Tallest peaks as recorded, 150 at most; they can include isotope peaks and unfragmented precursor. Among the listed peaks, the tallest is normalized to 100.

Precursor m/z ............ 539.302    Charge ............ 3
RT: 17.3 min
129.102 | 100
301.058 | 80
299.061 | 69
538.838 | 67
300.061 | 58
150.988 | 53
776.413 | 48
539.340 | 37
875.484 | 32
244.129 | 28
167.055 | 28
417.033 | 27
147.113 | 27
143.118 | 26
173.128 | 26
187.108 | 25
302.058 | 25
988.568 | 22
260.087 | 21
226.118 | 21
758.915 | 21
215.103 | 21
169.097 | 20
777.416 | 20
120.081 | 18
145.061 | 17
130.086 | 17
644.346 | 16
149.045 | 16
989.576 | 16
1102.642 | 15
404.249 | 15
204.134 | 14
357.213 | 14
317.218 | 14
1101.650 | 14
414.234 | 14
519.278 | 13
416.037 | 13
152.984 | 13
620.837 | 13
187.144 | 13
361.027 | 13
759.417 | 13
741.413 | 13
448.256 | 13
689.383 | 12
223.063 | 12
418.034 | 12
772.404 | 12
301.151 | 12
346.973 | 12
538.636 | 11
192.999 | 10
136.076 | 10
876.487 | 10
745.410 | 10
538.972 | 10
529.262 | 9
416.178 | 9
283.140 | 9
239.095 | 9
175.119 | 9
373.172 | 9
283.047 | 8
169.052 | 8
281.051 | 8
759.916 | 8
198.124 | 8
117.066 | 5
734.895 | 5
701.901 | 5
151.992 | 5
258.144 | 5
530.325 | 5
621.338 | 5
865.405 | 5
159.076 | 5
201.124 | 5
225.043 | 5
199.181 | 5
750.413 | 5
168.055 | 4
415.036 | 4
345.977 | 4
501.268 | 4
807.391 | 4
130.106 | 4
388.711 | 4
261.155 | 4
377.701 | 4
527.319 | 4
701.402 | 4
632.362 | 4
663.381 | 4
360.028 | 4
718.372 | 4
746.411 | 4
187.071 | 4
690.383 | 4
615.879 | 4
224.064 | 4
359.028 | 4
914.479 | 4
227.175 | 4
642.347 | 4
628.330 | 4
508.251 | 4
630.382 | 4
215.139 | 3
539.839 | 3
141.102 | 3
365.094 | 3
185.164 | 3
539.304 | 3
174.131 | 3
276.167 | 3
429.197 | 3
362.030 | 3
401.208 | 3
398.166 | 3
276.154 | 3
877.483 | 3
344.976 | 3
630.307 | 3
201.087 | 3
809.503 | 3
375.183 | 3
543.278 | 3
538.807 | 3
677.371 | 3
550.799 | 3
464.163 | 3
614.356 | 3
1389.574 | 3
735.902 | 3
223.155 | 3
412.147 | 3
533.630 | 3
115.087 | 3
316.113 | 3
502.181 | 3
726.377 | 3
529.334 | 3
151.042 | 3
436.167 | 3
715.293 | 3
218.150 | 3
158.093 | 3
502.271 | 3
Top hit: VDGN[Deamidated]KIIVSGIDKEK - 95%
PTMs: deamidation on N4; Calculated monoisotopic mass: 1614.8829 Da; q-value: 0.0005; Protein: Large ribosomal subunit protein uL6 (rplF, A0AAQ2UDQ9); Protein's organism: Roseburia intestinalis; Observed mass: 1614.884 Da; Order taken from the database: G3-K5
Annotation: y1-H2O 129.102 | y1-NH3 130.086 | y1-H2O iso1 130.106 | y1 147.113 | a2 187.108 | b2 215.103 | a3 244.129 | y2-H2O 258.144 | y2 276.154 | internal GN[Deamidated]K 301.151 | internal N[Deamidated]KI 357.213 | internal DKE 373.172 | y7²⁺ 388.711 | y3 404.249 | internal GN[Deamidated]KI 414.234 | internal DGN[Deamidated]K 416.178 | y4-H2O 501.268 | y4-H2O iso1 502.271 | y4 519.278 | precursor-NH3³⁺ 533.630 | precursor³⁺ 539.304 | y5-H2O 614.356 | b6 628.330 | y5 632.362 | y6 689.383 | y6 iso1 690.383 | y13²⁺ 701.402 | y13²⁺ iso1 701.901 | b7 741.413 | y14²⁺ 758.915 | y14²⁺ iso1 759.417 | y14²⁺ iso2 759.916 | y7 776.413 | y7 iso1 777.416 | y8 875.484 | y8 iso1 876.487 | y8 iso2 877.483 | y9 988.568 | y9 iso1 989.576 | y10 1101.650

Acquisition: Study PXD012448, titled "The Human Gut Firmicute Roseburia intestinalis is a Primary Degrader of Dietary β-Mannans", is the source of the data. The sample derives from Roseburia intestinalis L1-82. Mid-exponential cultures; bead-beating lysis, TCA precipitation, SDS-PAGE cut into five slices, in-gel tryptic digestion, C18 ZipTip desalting; nanoLC-MS/MS on Q Exactive; MaxQuant label-free quantification. The sample: strain: L1-82; genome: PRJNA30005; medium: YCFA with 0.5% acetylated galactoglucomannan; time: mid-exponential phase. Digested with trypsin. Spectra were recorded on Q Exactive using HCD fragmentation.